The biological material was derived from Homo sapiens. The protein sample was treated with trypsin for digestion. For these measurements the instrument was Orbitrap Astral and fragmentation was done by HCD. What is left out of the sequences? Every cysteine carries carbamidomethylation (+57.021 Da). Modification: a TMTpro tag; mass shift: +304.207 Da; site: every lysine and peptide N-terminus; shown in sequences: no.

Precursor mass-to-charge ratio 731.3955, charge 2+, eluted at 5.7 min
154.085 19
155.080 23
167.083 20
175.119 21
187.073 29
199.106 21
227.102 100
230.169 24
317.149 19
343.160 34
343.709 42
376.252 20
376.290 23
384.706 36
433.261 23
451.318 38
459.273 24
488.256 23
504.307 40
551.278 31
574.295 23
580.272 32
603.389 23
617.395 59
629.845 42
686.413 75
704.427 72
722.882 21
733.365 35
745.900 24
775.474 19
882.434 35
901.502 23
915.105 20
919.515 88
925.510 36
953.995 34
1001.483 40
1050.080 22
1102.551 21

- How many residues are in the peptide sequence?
  The peptide has 13 residues.

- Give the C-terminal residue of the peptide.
  Glycine (G).

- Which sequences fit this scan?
  1. AGAISASGPELQG	high, 99%

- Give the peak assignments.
  y2-NH3 at 187.073 | b1 at 376.252 | b3 at 504.307 | b4 at 617.395 | b5-H2O at 686.413 | b5 at 704.427 | prec-NH3++ at 722.882 | b6 at 775.474 | b8-H2O at 901.502 | b8 at 919.515

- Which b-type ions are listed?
  b1, b3, b4, b5, b6 and b8.

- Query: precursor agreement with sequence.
  A theoretical m/z of 731.3971 puts the error at -2.1 ppm.